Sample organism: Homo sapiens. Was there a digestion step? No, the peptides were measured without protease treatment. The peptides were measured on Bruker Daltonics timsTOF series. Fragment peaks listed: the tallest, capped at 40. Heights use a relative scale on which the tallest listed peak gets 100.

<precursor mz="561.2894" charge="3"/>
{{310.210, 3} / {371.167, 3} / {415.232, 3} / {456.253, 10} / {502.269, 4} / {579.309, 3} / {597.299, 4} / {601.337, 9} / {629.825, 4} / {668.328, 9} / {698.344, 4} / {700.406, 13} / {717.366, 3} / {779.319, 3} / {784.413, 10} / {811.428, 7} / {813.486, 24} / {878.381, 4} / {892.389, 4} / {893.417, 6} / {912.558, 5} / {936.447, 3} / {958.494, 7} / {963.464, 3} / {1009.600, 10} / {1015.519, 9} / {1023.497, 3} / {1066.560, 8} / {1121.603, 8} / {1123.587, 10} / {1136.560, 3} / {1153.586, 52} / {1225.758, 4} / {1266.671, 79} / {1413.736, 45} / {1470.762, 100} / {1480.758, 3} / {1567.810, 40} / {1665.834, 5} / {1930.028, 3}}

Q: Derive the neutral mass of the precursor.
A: 1680.846 Da, which is the difference m/z − 1.00728 multiplied by 3.

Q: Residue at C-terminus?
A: Proline, i.e. P.

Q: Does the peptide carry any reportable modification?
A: No modification to report.

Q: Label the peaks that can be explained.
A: 456.253 (y4) | 668.328 (y6) | 1066.560 (y9) | 1153.586 (y10) | 1266.671 (y11) | 1413.736 (y12) | 1470.762 (y13) | 1567.810 (y14) | 784.413 (y14²⁺) | 936.447 (y8-NH3) | 1136.560 (y10-NH3) | 415.232 (internal PGFL)

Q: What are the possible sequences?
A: GGPGFLSIERPDSRPP
Assignment confidence: near certain
Probably co-isolated: IPVLVVQAQR/2 at m/z 561.85, with 310.210 (b3) | 502.269 (y4) | 601.337 (y5) | 700.406 (y6) | 813.486 (y7) | 912.558 (y8) | 1009.600 (y9)